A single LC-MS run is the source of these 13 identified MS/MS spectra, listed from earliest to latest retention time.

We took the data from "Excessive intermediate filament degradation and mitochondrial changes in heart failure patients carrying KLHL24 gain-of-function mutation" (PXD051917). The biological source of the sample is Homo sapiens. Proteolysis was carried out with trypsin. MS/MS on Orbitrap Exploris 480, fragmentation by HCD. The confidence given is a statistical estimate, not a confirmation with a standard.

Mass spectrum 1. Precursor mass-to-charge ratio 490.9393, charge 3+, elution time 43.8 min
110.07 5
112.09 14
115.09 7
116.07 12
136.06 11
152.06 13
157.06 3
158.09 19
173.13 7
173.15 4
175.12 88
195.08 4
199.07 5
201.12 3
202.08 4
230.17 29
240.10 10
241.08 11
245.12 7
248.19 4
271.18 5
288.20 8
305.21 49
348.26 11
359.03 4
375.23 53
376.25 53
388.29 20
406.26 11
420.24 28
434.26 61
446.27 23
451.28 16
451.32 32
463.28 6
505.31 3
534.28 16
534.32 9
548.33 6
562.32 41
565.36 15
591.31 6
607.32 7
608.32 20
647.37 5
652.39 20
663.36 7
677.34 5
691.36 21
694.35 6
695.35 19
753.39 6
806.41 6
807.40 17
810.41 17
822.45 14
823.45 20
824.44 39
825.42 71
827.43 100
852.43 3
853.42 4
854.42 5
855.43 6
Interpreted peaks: {"434.26": "b1+", "305.21": "intact tag", "562.32": "b2+", "451.32": "y1+", "691.36": "b3+", "652.39": "y3+", "565.36": "y2+", "406.26": "a1+", "534.32": "a2+", "663.36": "a3+", "548.33": "y2-NH3+"}
ID: [TMTpro]-EQEQSNK[TMTpro], probability 0.98
Modified residues: a TMTpro tag on the N-terminus and a TMTpro tag on K7; Formula: C49[13C]14H105N13[15N]4O22

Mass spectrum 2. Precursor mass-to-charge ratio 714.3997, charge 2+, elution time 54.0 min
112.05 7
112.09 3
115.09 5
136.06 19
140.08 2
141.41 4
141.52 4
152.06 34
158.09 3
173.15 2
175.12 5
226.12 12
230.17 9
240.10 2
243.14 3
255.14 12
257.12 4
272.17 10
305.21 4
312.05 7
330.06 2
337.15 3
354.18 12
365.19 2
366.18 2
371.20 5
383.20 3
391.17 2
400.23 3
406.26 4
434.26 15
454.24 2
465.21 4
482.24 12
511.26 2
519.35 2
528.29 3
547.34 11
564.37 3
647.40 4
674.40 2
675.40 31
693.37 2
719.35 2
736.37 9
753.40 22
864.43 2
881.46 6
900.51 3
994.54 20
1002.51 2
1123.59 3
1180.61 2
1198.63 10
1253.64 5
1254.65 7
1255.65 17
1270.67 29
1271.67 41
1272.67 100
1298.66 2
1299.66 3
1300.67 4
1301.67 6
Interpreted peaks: {"675.40": "b3+", "753.40": "y6+", "994.54": "y8+", "434.26": "b1+", "482.24": "int QPQQ", "255.14": "y2-NH3+", "354.18": "int QPQ", "547.34": "b2+", "272.17": "y2+", "736.37": "y6-NH3+", "881.46": "y7+", "175.12": "y1+", "406.26": "a1+", "305.21": "intact tag", "647.40": "a3+", "400.23": "y3+", "900.51": "b5+", "158.09": "y1-NH3+", "112.09": "imm. R-NH3", "528.29": "y4+", "383.20": "y3-NH3+", "864.43": "y7-NH3+", "511.26": "y4-NH3+", "519.35": "a2+"}
ID: [TMTpro]-ELQPQQQPR, probability 0.99
Modified residues: a TMTpro tag on the N-terminus; Formula: C55[13C]7H103N17[15N]2O19

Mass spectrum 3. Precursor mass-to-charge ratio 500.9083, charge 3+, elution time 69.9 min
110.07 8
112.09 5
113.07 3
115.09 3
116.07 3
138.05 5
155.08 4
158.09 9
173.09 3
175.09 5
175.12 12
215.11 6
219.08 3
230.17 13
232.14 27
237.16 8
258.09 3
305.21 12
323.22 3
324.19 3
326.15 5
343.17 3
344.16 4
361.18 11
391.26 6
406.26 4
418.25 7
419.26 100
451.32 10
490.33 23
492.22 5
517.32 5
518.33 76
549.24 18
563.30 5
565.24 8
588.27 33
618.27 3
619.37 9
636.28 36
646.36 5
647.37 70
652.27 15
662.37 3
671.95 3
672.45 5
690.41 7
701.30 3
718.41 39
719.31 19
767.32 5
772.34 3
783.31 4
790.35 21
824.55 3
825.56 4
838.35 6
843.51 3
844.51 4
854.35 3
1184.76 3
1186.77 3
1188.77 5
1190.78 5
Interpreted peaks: {"419.26": "b1+", "518.33": "b2+", "647.37": "b3+", "718.41": "b4+", "636.28": "y6+", "232.14": "y2+", "490.33": "a2+", "790.35": "y8-CH4SO+", "719.31": "y7-CH4SO+", "549.24": "y5+", "175.12": "y1+", "305.21": "intact tag", "361.18": "y3+", "158.09": "y1-NH3+", "619.37": "a3+", "690.41": "a4+", "391.26": "a1+", "215.11": "y2-NH3+", "492.22": "y4+", "112.09": "imm. R-NH3", "783.31": "y7+", "344.16": "y3-NH3+", "618.27": "y6-H2O+", "854.35": "y8+", "219.08": "int AM[Oxidation]", "343.17": "y3-H2O+"}
ID: [TMTpro]-NVEAM[Oxidation]SGMEGR, probability 0.99
Modified residues: a TMTpro tag on the N-terminus and oxidation on M5; Formula: C53[13C]7H102N16[15N]2O22S2

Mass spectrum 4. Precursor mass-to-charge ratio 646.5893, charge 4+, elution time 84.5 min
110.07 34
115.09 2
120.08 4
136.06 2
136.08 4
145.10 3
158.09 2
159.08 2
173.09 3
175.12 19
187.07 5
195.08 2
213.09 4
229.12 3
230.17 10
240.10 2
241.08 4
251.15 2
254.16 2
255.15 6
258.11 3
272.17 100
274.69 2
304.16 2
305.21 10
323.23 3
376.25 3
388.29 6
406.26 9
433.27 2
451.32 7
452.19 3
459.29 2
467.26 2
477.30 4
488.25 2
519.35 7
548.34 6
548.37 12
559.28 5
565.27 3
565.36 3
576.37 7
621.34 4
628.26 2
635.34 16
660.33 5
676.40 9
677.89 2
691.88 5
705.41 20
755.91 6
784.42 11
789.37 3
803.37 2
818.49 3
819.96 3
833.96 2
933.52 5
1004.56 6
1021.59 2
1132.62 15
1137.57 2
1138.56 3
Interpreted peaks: {"272.17": "y2+", "110.07": "imm. H", "705.41": "b4+", "175.12": "y1+", "635.34": "b9++", "1132.62": "b8+", "548.37": "a3+", "784.42": "b12++", "305.21": "intact tag", "406.26": "b1+", "576.37": "b3+", "519.35": "b2+", "755.91": "b11++", "255.15": "y2-NH3+", "1004.56": "b7+", "933.52": "b6+", "660.33": "y6+", "691.88": "b10++", "187.07": "int GE", "559.28": "y5+", "213.09": "int DP", "229.12": "int ID", "173.09": "int TA", "818.49": "b5+", "258.11": "int QE", "452.19": "int DAQH", "145.10": "int TA-CO", "789.37": "y7+", "488.25": "y4+", "158.09": "y1-NH3+", "254.16": "y2-H2O+", "833.96": "b13++", "240.10": "int QE-H2O", "251.15": "int HI", "159.08": "int GE-CO"}
ID: [TMTpro]-TLGEIDAQHIQGVQETATDPR, probability 0.99
Modified residues: a TMTpro tag on the N-terminus; Formula: C103[13C]7H180N30[15N]2O39

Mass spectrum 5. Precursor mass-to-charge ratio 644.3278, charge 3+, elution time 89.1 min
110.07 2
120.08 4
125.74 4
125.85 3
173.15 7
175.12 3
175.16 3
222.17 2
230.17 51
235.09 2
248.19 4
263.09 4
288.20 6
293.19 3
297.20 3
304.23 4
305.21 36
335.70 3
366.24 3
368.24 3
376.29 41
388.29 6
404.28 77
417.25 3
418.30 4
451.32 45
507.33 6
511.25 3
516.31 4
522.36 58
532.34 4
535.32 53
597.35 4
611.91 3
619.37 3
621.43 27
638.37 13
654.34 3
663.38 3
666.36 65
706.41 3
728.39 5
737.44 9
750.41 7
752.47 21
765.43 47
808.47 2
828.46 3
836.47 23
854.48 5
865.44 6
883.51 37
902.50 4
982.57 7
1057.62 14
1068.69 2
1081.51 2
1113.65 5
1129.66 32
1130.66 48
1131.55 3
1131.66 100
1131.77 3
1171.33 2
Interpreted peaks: {"305.21": "intact tag", "750.41": "y6+", "865.44": "y7+", "288.20": "y2+", "532.34": "b2+", "418.30": "b1+", "516.31": "y4+", "120.08": "imm. F", "175.12": "y1+", "417.25": "y3+", "663.38": "y5+", "706.41": "b4+", "619.37": "b3+", "1081.51": "y9+"}
ID: [TMTpro]-LNSSGSSEDSFVEIR, probability 0.90
Modified residues: a TMTpro tag on the N-terminus; Formula: C75[13C]7H132N20[15N]2O31

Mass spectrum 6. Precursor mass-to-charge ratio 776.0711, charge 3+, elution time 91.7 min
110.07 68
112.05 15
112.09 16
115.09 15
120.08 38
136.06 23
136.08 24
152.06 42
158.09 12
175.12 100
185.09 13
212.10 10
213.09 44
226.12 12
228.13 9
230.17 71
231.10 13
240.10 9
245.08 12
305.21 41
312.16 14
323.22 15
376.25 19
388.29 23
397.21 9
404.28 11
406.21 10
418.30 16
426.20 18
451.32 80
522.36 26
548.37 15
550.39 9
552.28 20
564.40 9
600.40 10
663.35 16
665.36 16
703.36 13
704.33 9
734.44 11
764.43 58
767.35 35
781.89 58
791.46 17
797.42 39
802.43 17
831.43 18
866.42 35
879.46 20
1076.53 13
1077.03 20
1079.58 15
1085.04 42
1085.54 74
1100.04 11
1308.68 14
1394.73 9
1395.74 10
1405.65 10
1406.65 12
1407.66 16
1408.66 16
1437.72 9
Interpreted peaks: {"175.12": "y1+", "764.43": "y6+", "781.89": "b11++", "305.21": "intact tag", "797.42": "y13++", "120.08": "imm. F", "879.46": "y7+", "552.28": "y4+", "376.25": "b1+", "831.43": "b12++", "112.09": "imm. R-NH3", "665.36": "y5+", "1308.68": "y11+", "158.09": "y1-NH3+", "1437.72": "y12+"}
ID: [TMTpro]-AQNDRETQSLDVIFTER, probability 0.99
Modified residues: a TMTpro tag on the N-terminus; Formula: C92[13C]7H161N27[15N]2O35

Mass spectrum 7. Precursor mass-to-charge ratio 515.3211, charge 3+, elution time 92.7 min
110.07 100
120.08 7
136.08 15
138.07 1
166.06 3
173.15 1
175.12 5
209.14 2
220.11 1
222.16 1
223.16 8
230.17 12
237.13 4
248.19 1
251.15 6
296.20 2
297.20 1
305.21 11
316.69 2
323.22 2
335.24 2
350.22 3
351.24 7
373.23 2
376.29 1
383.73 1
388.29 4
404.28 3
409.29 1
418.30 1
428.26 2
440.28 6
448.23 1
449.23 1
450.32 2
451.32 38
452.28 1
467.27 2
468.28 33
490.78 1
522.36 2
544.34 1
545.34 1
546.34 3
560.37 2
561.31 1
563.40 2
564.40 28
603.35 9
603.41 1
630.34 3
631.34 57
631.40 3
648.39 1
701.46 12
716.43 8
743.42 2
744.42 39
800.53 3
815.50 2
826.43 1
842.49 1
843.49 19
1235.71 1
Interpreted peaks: {"110.07": "imm. H", "631.34": "b2+", "744.42": "b3+", "451.32": "y1+", "468.28": "b1+", "564.40": "y2+", "843.49": "b4+", "136.08": "imm. Y", "701.46": "y3+", "305.21": "intact tag", "603.35": "a2+", "716.43": "a3+", "223.16": "int HL-CO", "351.24": "y3++", "440.28": "a1+", "251.15": "int HL", "237.13": "int VH", "800.53": "y4+", "350.22": "int IVH", "815.50": "a4+", "209.14": "int VH-CO", "490.78": "b5++"}
ID: [TMTpro]-YYIVHLK[TMTpro], probability 0.99
Modified residues: a TMTpro tag on the N-terminus and a TMTpro tag on K7; Formula: C63[13C]14H120N12[15N]4O16

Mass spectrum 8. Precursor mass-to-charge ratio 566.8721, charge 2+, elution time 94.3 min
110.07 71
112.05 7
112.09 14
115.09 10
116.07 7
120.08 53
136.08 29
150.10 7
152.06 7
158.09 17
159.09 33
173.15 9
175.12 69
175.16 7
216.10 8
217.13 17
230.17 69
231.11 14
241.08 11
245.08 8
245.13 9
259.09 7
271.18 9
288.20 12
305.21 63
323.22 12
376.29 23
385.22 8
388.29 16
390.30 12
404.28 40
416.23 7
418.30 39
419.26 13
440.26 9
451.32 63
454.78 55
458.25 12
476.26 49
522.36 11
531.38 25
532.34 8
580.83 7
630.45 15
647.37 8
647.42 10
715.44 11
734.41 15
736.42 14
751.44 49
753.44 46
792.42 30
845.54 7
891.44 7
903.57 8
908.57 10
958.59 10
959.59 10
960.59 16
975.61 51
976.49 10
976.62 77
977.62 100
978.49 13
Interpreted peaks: {"175.12": "y1+", "305.21": "intact tag", "418.30": "b1+", "531.38": "b2+", "158.09": "y1-NH3+", "630.45": "b3+", "112.09": "imm. R-NH3", "390.30": "a1+", "288.20": "y2+", "715.44": "y6+", "271.18": "y2-NH3+", "385.22": "y3-NH3+", "845.54": "b5+"}
ID: [TMTpro]-LLVTNLR, probability 0.95
Modified residues: a TMTpro tag on the N-terminus; Formula: C45[13C]7H94N12[15N]2O13

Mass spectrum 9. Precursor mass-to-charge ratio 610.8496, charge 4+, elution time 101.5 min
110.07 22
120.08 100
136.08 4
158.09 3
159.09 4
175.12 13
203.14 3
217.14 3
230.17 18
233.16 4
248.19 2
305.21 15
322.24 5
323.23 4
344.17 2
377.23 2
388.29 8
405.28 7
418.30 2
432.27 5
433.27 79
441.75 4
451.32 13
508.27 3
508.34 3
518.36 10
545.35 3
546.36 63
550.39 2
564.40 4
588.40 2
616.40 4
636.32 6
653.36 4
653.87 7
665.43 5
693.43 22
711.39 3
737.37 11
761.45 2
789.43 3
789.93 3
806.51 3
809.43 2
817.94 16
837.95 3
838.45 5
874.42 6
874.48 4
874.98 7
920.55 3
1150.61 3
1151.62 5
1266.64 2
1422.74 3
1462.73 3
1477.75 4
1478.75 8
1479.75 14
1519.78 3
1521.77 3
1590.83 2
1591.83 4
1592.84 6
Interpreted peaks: {"120.08": "imm. F", "433.27": "b1+", "546.36": "b2+", "693.43": "b3+", "110.07": "imm. H", "817.94": "y11++", "305.21": "intact tag", "175.12": "y1+", "737.37": "y5+", "518.36": "a2+", "405.28": "a1+", "653.87": "y7++", "874.98": "y12++ M+1", "636.32": "y4+", "665.43": "a3+", "159.09": "imm. W", "874.48": "y12++", "711.39": "y8++", "789.93": "y10++ M+1", "508.27": "y3+", "920.55": "b6+", "789.43": "y10++", "158.09": "y1-NH3+", "806.51": "b4+", "809.43": "y11-NH3++", "344.17": "y2-NH3+"}
ID: [TMTpro]-QIFLGGVDK[TMTpro]HTQFWR, probability 0.99
Modified residues: a TMTpro tag on the N-terminus and a TMTpro tag on K9; Formula: C102[13C]14H176N26[15N]4O27

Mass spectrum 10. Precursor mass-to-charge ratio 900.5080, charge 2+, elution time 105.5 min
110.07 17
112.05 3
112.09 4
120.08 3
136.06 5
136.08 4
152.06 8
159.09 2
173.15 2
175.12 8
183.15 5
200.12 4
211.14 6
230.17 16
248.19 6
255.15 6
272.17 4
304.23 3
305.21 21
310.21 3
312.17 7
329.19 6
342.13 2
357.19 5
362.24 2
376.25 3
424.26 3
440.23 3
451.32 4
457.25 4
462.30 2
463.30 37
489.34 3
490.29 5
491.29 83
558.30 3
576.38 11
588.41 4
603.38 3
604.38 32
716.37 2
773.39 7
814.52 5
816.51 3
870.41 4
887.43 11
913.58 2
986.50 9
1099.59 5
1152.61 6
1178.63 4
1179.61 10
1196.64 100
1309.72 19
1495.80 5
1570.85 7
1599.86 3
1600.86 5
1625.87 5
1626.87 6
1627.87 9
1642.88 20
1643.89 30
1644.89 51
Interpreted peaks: {"1196.64": "y12+", "491.29": "b1+", "463.30": "a1+", "604.38": "b2+", "305.21": "intact tag", "1309.72": "y13+", "576.38": "a2+", "887.43": "y9+", "1179.61": "y12-NH3+", "986.50": "y10+", "175.12": "y1+", "773.39": "y8+", "312.17": "y3-NH3+", "211.14": "int IP", "255.15": "y2-NH3+", "329.19": "y3+", "814.52": "b4+", "1099.59": "y11+", "183.15": "int IP-CO", "870.41": "y9-NH3+", "1178.63": "y12-H2O+", "272.17": "y2+", "112.09": "imm. R-NH3", "457.25": "y4+", "310.21": "int PLV", "558.30": "y5+", "424.26": "int PLVN", "440.23": "y4-NH3+", "913.58": "b5+", "716.37": "y7+", "159.09": "imm. W"}
ID: [TMTpro]-WIPLVNGGTTQGPR, probability 0.99
Modified residues: a TMTpro tag on the N-terminus; Formula: C75[13C]7H131N21[15N]2O22

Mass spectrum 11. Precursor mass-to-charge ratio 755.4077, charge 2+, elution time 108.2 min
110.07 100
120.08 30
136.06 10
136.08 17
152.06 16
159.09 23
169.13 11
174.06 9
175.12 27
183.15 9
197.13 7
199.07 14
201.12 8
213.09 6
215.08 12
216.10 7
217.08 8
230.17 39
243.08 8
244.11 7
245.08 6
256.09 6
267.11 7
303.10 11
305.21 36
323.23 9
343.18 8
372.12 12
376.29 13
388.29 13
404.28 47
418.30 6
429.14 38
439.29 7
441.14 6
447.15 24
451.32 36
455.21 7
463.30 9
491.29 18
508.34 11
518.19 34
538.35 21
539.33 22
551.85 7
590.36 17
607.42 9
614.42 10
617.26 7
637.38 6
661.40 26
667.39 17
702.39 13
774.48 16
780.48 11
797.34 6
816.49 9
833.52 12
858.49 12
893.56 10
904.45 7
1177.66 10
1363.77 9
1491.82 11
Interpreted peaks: {"429.14": "b4-H2O+", "451.32": "y1+", "305.21": "intact tag", "518.19": "b5+", "447.15": "b4+", "538.35": "y2+", "667.39": "y3+", "372.12": "b3-H2O+", "303.10": "b2+", "780.48": "y4+", "893.56": "y5+", "174.06": "b1+", "617.26": "b6+", "551.85": "y8-H2O++", "216.10": "int SGA"}
ID: [Acetyl]-MESGAVLLESK[TMTpro], probability 0.99
Modified residues: acetylation on the N-terminus and a TMTpro tag on K11; Formula: C59[13C]7H113N13[15N]2O22S
Likely co-fragmented peptide: [TMTpro]-WVAIQSVSAWPEK[TMTpro]R, 3+, precursor 755.77. Ions: y1+ 175.12, b2+ 590.36, y2+ 607.42, b3+ 661.40, b4+ 774.48, y4+ 833.52, y7+ 1177.66, y9+ 1363.77, y10+ 1491.82

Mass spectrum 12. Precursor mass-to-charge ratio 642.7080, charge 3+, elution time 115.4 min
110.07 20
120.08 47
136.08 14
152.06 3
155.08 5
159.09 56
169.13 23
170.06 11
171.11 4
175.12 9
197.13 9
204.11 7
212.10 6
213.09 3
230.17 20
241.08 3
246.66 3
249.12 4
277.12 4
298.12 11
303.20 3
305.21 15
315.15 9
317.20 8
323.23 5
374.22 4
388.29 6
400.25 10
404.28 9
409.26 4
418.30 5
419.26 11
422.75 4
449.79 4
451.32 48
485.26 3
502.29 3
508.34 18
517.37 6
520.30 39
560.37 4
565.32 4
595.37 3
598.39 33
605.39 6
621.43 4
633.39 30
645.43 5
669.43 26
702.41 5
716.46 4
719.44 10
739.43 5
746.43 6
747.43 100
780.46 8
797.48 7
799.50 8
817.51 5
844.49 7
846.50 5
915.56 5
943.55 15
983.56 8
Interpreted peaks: {"747.43": "b4+", "159.09": "imm. W", "451.32": "y1+", "120.08": "imm. F", "520.30": "b2+", "598.39": "y2+", "633.39": "b3+", "669.43": "y3+", "169.13": "int PV-CO", "943.55": "b6+", "305.21": "intact tag", "419.26": "b1+", "719.44": "a4+", "315.15": "int WQ", "197.13": "int PV", "983.56": "y5+", "780.46": "y4-NH3+", "797.48": "y4+", "844.49": "b5+", "212.10": "int NP", "605.39": "a3+", "915.56": "a6+", "502.29": "b2-H2O+"}
ID: [TMTpro]-NTLNPVWQAFK[TMTpro], probability 0.99
Modified residues: a TMTpro tag on the N-terminus and a TMTpro tag on K11; Formula: C78[13C]14H142N18[15N]4O22

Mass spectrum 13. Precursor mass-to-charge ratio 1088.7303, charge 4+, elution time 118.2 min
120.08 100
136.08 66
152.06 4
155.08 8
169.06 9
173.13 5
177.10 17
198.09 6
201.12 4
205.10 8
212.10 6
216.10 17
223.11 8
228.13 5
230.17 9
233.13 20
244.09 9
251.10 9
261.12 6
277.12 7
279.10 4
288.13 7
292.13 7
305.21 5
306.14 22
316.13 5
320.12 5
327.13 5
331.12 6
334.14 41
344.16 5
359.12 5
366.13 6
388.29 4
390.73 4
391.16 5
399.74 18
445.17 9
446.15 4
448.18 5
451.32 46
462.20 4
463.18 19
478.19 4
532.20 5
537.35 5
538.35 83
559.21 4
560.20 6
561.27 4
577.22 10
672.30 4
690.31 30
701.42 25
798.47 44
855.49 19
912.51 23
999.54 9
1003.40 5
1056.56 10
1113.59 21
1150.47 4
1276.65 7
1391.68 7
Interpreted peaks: {"120.08": "imm. F", "538.35": "y2+", "136.08": "imm. Y", "451.32": "y1+", "798.47": "y4+", "334.14": "b3+", "690.31": "b6+", "701.42": "y3+", "912.51": "y6+", "306.14": "a3+", "1113.59": "y9+", "233.13": "int PY-CO", "463.18": "b4+", "855.49": "y5+", "399.74": "y4++", "177.10": "int GF-CO", "216.10": "int NT", "1056.56": "y8+", "577.22": "b5+", "251.10": "int SY", "999.54": "y7+", "244.09": "int EN", "445.17": "b4-H2O+", "169.06": "b2-H2O+", "155.08": "int GP", "223.11": "int SY-CO", "205.10": "int GF", "1276.65": "y10+", "292.13": "int YQ", "277.12": "int FE", "1391.68": "y11+", "261.12": "int PY", "560.20": "b5-NH3+", "212.10": "int GGP", "331.12": "int NTD", "366.13": "int SYD", "198.09": "int NT-H2O", "359.12": "int DDQ", "316.13": "b3-H2O+", "305.21": "intact tag", "391.16": "int FEN", "228.13": "int NL", "173.13": "int SI-CO", "1003.40": "b9-NH3+", "448.18": "int GFEN", "344.16": "int QSQ", "559.21": "b5-H2O+", "672.30": "b6-H2O+", "279.10": "int YD", "390.73": "y4-H2O++", "1150.47": "b10-NH3+", "446.15": "int DDQS", "201.12": "int SI", "478.19": "int NTDF"}
ID: [Acetyl]-SGFENLNTDFYQTSYSIDDQSQQSYDYGGSGGPYSK[TMTpro], probability 0.90
Modified residues: acetylation on the N-terminus and a TMTpro tag on K36; Formula: C184[13C]7H268N44[15N]2O71